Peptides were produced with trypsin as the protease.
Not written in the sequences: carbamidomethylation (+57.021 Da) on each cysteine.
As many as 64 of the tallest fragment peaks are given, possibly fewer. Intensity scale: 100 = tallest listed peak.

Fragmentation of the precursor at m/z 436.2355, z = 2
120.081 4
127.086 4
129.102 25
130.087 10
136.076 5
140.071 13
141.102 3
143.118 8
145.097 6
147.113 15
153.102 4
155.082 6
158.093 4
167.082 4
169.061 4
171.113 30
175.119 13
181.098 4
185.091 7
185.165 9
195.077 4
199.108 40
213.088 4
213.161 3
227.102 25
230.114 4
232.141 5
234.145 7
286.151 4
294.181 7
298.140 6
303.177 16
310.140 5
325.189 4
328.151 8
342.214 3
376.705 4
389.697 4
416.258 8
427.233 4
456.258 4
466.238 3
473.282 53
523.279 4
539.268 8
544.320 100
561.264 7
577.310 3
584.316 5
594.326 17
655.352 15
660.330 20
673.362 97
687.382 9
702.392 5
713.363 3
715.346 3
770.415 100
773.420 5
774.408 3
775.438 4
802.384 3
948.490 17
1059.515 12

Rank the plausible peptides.
TPEAGLAGR [confident]

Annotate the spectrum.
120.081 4 none
127.086 4 none
129.102 25 none
130.087 10 none
136.076 5 none
140.071 13 none
141.102 3 none
143.118 8 none
145.097 6 none
147.113 15 none
153.102 4 none
155.082 6 none
158.093 4 y1-17
167.082 4 none
169.061 4 none
171.113 30 a2
175.119 13 y1
181.098 4 b2-18
185.091 7 none
185.165 9 none
195.077 4 none
199.108 40 b2
213.088 4 none
213.161 3 none
227.102 25 PE internal
230.114 4 none
232.141 5 y2
234.145 7 none
286.151 4 y3-17
294.181 7 none
298.140 6 PEA internal
303.177 16 y3
310.140 5 b3-18
325.189 4 none
328.151 8 b3
342.214 3 none
376.705 4 y8-18^2
389.697 4 none
416.258 8 y4
427.233 4 precursor-18^2
456.258 4 y5-17
466.238 3 none
473.282 53 y5
523.279 4 none
539.268 8 none
544.320 100 y6
561.264 7 none
577.310 3 none
584.316 5 none
594.326 17 none
655.352 15 y7-18
660.330 20 none
673.362 97 y7
687.382 9 none
702.392 5 none
713.363 3 none
715.346 3 none
770.415 100 y8
773.420 5 none
774.408 3 none
775.438 4 none
802.384 3 none
948.490 17 none
1059.515 12 none

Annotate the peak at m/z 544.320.
mz=544.320; ion=y6; description=the last 6 residues (AGLAGR), charge 1+

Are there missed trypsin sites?
Missed sites: 0.